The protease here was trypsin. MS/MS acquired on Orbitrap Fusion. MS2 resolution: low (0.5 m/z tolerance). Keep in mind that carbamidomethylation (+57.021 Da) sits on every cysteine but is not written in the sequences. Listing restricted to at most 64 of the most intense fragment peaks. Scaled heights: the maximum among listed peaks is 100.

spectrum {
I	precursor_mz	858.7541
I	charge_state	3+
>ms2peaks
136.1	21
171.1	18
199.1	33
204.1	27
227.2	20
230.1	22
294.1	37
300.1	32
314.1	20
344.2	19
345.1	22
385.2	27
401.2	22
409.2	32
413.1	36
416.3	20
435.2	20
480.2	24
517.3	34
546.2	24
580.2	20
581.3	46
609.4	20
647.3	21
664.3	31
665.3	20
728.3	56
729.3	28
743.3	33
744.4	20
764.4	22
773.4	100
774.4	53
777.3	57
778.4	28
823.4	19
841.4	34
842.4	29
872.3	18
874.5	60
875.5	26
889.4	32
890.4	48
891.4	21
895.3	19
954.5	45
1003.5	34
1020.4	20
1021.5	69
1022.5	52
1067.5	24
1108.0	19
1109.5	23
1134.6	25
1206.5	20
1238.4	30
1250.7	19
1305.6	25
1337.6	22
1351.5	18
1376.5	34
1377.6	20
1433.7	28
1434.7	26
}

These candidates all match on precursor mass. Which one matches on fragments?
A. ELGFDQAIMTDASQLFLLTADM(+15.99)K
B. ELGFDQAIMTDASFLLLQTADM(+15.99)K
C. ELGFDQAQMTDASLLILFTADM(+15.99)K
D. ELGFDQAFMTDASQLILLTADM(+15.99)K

C.

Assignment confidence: 0.99
Fragment annotation: {"294.1": "y2 +M(+15.99)K", "409.2": "y3 +D", "480.2": "y4 +A", "581.3": "y5 +T", "728.3": "y6 +F", "841.4": "y7 +L", "954.5": "y8 +I", "1067.5": "y9 +L", "300.1": "b3 +ELG", "889.4": "b8", "1020.4": "b9 +M", "823.4": "y7-18", "1250.7": "y11-17", "743.3": "b7-18", "872.3": "b8-17", "1376.5": "b13-18", "729.3": "y6 isotope", "744.4": "b7-18 isotope", "1377.6": "b13-18 isotope"}